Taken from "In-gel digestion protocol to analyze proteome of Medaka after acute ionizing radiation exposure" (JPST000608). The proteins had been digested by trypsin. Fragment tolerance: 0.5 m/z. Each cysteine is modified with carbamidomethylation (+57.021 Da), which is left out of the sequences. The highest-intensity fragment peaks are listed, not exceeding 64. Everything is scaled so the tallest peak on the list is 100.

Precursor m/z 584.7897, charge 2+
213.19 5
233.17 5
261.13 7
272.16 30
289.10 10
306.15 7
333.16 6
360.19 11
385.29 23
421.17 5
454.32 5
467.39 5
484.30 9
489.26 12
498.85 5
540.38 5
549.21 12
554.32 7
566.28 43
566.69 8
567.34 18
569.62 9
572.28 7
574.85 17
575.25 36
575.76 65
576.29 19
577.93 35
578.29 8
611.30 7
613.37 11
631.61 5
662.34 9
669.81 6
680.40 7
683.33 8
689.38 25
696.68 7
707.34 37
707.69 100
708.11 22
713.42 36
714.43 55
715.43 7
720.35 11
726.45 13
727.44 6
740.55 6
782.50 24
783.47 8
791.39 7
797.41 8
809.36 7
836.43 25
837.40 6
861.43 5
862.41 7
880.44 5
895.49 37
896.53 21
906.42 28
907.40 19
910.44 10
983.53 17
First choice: ANFFTVEAGGR
Est. probability: 99%
PTMs: none
Chemical formula: C52H77N15O16
Calculated mass: 1167.5673 Da
Intensity explained: 25%
Backbone bonds with an ion: 7 of 10
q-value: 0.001
Precursor neutral mass: 1167.565 Da
Order not shown by the fragments: T5-V6, G9-R11
Assigned peaks:
213.19 5 unassigned
233.17 5 unassigned
261.13 7 unassigned
272.16 30 y3-NH3+
289.10 10 y3+
306.15 7 unassigned
333.16 6 b3+
360.19 11 y4+
385.29 23 unassigned
421.17 5 unassigned
454.32 5 unassigned
467.39 5 unassigned
484.30 9 unassigned
489.26 12 y5+
498.85 5 unassigned
540.38 5 unassigned
549.21 12 y10++
554.32 7 unassigned
566.28 43 unassigned
566.69 8 unassigned
567.34 18 unassigned
569.62 9 unassigned
572.28 7 unassigned
574.85 17 unassigned
575.25 36 unassigned
575.76 65 precursor-H2O++
576.29 19 unassigned
577.93 35 unassigned
578.29 8 unassigned
611.30 7 unassigned
613.37 11 unassigned
631.61 5 unassigned
662.34 9 b6-H2O+
669.81 6 unassigned
680.40 7 b6+
683.33 8 unassigned
689.38 25 y7+
696.68 7 unassigned
707.34 37 unassigned
707.69 100 unassigned
708.11 22 unassigned
713.42 36 unassigned
714.43 55 unassigned
715.43 7 unassigned
720.35 11 unassigned
726.45 13 unassigned
727.44 6 unassigned
740.55 6 unassigned
782.50 24 unassigned
783.47 8 unassigned
791.39 7 b7-H2O+
797.41 8 unassigned
809.36 7 b7+
836.43 25 y8+
837.40 6 y8+ isotope
861.43 5 unassigned
862.41 7 b8-H2O+
880.44 5 b8+
895.49 37 unassigned
896.53 21 unassigned
906.42 28 unassigned
907.40 19 unassigned
910.44 10 unassigned
983.53 17 y9+